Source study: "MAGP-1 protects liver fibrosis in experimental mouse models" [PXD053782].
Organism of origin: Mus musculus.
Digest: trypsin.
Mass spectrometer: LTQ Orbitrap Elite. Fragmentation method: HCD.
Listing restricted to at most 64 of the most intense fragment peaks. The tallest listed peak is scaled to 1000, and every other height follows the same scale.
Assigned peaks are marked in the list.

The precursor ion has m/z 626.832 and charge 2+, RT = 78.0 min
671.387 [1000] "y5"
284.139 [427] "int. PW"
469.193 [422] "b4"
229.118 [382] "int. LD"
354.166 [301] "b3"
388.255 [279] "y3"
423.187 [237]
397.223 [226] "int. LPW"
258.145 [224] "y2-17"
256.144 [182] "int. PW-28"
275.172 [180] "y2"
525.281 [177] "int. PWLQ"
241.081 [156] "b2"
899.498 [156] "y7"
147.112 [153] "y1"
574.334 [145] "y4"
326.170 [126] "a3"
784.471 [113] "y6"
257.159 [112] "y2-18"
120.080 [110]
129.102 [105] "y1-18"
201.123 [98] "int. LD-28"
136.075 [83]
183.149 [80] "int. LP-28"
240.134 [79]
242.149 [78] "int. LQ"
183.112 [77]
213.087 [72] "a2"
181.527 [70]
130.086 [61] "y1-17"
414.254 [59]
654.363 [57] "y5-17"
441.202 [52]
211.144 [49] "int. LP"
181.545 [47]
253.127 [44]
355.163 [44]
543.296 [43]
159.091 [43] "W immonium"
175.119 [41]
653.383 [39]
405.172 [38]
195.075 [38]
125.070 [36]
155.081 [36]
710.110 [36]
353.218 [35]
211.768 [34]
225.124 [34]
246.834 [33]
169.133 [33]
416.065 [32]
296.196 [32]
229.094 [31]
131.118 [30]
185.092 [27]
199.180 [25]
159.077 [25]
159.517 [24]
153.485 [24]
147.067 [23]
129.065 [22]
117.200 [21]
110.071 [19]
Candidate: (pyro)-QELDLPWLQK
Reliability: 99%
Modified residues: cyclisation to pyroglutamate on the N-terminus; Monoisotopic mass: 1251.6499 Da; Backbone bonds with an ion: 8 of 9; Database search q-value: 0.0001; Taxon: Mus musculus; Observed mass: 1251.649 Da